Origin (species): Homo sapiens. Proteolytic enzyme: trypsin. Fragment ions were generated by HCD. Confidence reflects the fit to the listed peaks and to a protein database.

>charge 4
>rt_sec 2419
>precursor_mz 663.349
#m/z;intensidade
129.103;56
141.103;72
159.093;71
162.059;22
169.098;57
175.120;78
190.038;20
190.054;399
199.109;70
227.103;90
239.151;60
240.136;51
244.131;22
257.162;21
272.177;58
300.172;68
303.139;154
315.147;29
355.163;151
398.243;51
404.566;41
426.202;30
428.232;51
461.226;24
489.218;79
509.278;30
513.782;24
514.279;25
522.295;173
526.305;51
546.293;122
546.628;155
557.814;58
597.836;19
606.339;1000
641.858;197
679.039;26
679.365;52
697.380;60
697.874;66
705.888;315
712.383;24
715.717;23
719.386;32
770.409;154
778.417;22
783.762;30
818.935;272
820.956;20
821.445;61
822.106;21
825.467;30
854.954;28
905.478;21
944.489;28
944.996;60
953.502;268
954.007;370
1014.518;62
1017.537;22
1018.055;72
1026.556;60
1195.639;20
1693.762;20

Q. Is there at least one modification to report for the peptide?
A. Yes. Modification entry: acetylation on the N-terminus and oxidation on M1.

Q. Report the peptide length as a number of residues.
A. A total of 23 residues.

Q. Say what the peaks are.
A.
175.120	y1
719.386	y6
522.295	y9^2
557.814	y10^2
606.339	y11^2
404.566	y11^3
641.858	y12^2
705.888	y13^2
770.409	y14^2
818.935	y15^2
546.293	y15^3
953.502	y18^2
190.054	b1
303.139	b2
489.218	b3
1014.518	b8
257.162	y2-NH3
1026.556	y9-NH3
513.782	y9-NH3^2
697.380	y13-NH3^2
944.489	y18-H2O^2
944.996	y18-NH3^2
162.059	a1
461.226	a3
141.103	int AP-CO
169.098	int AP
199.109	int PT
227.103	int PE
240.136	int APA
272.177	int LW-CO
300.172	int LW
315.147	int WQ
355.163	int PEQ
398.243	int KPTA
426.202	int APEQ
428.232	int LWQ
159.093	imm W
514.279	y9-NH3^2 13C
546.628	y15^3 13C
954.007	y18^2 13C

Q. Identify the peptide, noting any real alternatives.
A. (+42.01)-M(+15.99)LWQKPTAPEQAPAPARPYQGVR
Assignment confidence: 99%
Next best: none in contention

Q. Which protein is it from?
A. POU domain class 2-associating factor 1 (POU2AF1, Q16633), residues 1 to 23.

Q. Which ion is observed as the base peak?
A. Identity of m/z 606.339: y11^2 - the last 11 residues (PAPARPYQGVR), charge 2+.

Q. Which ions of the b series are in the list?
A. b1, b2, b3 and b8.

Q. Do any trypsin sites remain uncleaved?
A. Zero missed sites.